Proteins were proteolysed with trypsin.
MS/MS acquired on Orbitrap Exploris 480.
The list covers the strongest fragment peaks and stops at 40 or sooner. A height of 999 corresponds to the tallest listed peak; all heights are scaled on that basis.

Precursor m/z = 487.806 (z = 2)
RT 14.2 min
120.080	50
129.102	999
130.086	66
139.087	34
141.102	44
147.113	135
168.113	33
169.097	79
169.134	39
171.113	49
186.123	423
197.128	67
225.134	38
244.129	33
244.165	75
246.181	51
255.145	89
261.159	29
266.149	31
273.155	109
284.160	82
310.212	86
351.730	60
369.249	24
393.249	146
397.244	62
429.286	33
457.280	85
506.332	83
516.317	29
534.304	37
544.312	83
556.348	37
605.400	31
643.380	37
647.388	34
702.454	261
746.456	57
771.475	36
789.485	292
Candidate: GKSPVIFVK
Assignment confidence: confident, 99%
Share of listed intensity explained: 85%
Bond coverage: 7 of 8
Precursor neutral mass: 973.597 Da
Residues whose order the peaks leave open: G1-K2
Matched peaks: 120.080 is imm. F | 129.102 is y1-H2O | 130.086 is y1-NH3 | 147.113 is y1 | 168.113 is b2-H2O | 169.097 is b2-NH3 | 169.134 is int PV-CO | 186.123 is b2 | 197.128 is int PV | 246.181 is y2 | 255.145 is b3-H2O | 261.159 is int IF | 266.149 is int SPV-H2O | 273.155 is b3 | 284.160 is int SPV | 310.212 is int PVI | 351.730 is y6^2 | 393.249 is y3 | 397.244 is int SPVI | 457.280 is int PVIF | 506.332 is y4 | 556.348 is int PVIFV | 605.400 is y5 | 702.454 is y6 | 771.475 is y7-H2O | 789.485 is y7